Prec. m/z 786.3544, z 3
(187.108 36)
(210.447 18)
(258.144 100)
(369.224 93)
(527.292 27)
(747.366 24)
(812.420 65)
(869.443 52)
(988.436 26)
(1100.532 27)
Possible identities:
  SVALYGDM(ox)SSTESGSGPSTSAPPR, 0.90
Chemical formula: C96H153N27O40S | Cleavages seen: 7 of 23 | Taxon: Chlamydomonas reinhardtii | Observed mass: 2356.041 Da
Annotation:
258.144: b3+
369.224: y3+
812.420: y8+
869.443: y9+
187.108: b2+
527.292: y5+
1100.532: y12+

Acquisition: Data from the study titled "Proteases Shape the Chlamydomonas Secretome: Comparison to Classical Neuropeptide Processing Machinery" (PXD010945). Sampled organism(s): Chlamydomonas reinhardtii. Sample details: material: soluble secretome of mating gametes; extract: SDS-PAGE gel slice, tryptic digest. Peptides were produced with trypsin as the protease. Spectra were acquired on Orbitrap Fusion.